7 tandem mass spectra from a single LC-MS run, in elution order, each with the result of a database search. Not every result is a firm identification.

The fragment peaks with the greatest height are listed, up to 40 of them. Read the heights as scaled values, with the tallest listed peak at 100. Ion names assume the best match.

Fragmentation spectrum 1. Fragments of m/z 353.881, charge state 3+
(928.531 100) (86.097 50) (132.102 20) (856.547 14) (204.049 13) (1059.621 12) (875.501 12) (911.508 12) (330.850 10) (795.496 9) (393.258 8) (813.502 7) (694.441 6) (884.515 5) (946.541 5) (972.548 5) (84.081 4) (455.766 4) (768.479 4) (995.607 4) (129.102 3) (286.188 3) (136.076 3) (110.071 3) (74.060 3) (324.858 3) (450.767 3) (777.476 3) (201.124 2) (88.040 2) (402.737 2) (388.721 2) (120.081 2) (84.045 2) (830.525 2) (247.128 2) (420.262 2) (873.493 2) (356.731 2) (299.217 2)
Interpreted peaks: {"y1 +L": 132.102, "y2 +D": 247.128, "b6++": 356.731, "b7 +T": 813.502, "b8 +D": 928.531, "b6-H2O": 694.441, "b7-H2O": 795.496, "b8-NH3": 911.508, "b8-H2O++": 455.766, "parent": 1059.621, "internal LS": 201.124, "Imm-T": 74.060, "Imm-K-NH3": 84.081, "Imm-L/I": 86.097, "Imm-D": 88.040}
Peptide: RARKLSTDL
How sure: 80%

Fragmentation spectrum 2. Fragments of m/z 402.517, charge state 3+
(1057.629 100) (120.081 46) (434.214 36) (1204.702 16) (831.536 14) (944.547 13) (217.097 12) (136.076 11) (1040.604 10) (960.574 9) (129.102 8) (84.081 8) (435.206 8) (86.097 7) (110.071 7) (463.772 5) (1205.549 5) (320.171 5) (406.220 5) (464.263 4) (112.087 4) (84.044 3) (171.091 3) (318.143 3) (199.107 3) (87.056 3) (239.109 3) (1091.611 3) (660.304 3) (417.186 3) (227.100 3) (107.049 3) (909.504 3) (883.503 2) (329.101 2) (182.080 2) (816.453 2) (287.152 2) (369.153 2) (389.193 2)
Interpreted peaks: no assignments
Peptide: unknown

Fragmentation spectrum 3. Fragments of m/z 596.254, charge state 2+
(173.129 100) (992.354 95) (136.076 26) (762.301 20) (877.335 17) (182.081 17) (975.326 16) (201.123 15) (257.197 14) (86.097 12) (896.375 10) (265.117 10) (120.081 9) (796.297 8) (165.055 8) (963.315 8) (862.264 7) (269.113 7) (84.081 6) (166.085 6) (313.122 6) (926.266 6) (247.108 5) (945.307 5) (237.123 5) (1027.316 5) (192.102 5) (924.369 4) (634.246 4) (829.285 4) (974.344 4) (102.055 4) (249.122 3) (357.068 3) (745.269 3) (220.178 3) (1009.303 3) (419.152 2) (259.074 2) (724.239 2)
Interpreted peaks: no assignments
Peptide: unidentified

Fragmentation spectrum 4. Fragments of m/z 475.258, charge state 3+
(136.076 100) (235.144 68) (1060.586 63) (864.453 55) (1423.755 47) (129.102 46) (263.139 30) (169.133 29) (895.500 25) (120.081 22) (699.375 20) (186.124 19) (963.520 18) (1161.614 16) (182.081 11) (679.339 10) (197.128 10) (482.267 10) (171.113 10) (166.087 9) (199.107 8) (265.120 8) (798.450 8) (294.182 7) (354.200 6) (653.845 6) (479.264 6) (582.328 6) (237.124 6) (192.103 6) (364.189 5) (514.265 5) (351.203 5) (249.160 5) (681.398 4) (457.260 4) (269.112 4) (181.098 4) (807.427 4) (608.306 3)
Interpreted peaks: {"y1 +F": 166.087, "y2 +K": 294.182, "y3 +G": 351.203, "y4 +Q": 479.264, "y5 +E": 608.306, "y6 +A": 679.339, "y7 +K": 807.427, "y8 +G": 864.453, "y9 +V": 963.520, "y9++": 482.267, "y10 +P": 1060.586, "y10+++": 354.200, "y11 +T": 1161.614, "b2 +VY": 263.139, "b3 +T": 364.189, "y12-H2O++": 653.845, "b8-H2O": 798.450, "a2": 235.144, "parent": 1423.755, "internal PV-CO": 169.133, "internal TP-CO": 171.113, "internal TP-H2O": 181.098, "internal GK": 186.124, "internal PV": 197.128, "internal TP": 199.107, "internal YT-CO": 237.124, "internal YT": 265.120, "internal PVGKAE": 582.328, "Imm-F": 120.081, "Imm-Y": 136.076}
Peptide: VYTPVGKAEQGKF
How sure: 99%
Mods: none | Theoretical neutral mass: 1422.7507 Da

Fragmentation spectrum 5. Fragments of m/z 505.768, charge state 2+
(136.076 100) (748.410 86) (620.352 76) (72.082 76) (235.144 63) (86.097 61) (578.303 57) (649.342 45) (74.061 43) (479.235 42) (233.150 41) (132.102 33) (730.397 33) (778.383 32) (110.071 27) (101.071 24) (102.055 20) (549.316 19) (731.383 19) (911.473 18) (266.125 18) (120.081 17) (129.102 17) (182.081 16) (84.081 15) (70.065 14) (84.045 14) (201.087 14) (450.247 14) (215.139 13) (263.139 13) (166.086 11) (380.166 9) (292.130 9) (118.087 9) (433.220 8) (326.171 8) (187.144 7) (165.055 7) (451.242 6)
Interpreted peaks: {"y1 +L": 132.102, "y2 +T": 233.150, "b2 +HQ": 266.125, "b3 +N": 380.166, "b4 +V": 479.235, "b5 +V": 578.303, "b6 +A": 649.342, "b7 +E": 778.383, "y2-H2O": 215.139, "a4": 451.242, "Imm-V": 72.082, "Imm-T": 74.061, "Imm-E-H2O": 84.045, "Imm-L/I": 86.097, "Imm-Q": 101.071, "Imm-E": 102.055, "Imm-H": 110.071}
Peptide: HQNVVAETL
How sure: 99%
Mods: none | Theoretical neutral mass: 1009.5193 Da | Protein match: Centromere protein F (CENPF, P49454)

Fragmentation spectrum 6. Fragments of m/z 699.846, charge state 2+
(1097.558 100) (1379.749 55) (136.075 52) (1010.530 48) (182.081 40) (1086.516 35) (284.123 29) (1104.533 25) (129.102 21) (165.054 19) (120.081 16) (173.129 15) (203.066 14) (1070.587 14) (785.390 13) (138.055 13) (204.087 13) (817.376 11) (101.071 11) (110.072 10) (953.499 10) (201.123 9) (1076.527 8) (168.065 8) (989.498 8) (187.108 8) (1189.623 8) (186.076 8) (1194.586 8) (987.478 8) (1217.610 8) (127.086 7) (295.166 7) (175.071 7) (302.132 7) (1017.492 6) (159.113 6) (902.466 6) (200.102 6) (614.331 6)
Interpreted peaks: {"y1 +Y": 182.081, "y2 +I": 295.166, "y8": 953.499, "y9 +G": 1010.530, "y10 +S": 1097.558, "b2 +DS": 203.066, "b3 +V": 302.132, "b8": 817.376, "b10 +IS": 1017.492, "b11 +S": 1104.533, "b12 +I": 1217.610, "b3-H2O": 284.123, "b11-H2O": 1086.516, "a2": 175.071, "a10": 989.498, "a11": 1076.527, "internal SV-CO": 159.113, "internal IS-CO": 173.129, "internal SV": 187.108, "internal IS": 201.123, "Imm-Q": 101.071, "Imm-Y": 136.075}
Peptide: DSVSGSQRISSIY
How sure: 99%
Mods: none | Theoretical neutral mass: 1397.6787 Da | Protein match: Structural maintenance of chromosomes protein 1A (SMC1A, Q14683)

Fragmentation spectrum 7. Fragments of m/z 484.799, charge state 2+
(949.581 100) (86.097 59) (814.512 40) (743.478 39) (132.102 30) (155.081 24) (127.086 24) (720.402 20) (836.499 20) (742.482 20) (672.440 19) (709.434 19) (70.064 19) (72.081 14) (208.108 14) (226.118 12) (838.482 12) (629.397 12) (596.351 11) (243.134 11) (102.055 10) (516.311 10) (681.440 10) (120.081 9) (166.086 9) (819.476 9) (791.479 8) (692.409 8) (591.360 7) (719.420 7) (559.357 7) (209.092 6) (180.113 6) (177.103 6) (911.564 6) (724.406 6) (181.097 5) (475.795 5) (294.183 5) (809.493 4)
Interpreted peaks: no assignments
Peptide: no reliable match

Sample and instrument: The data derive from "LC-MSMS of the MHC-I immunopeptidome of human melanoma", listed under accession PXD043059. The sample derives from Homo sapiens. Sample details: extract: MHC class I immunoprecipitated peptides. Data were acquired on peptides that had not been treated with a protease. Spectra from orbitrap.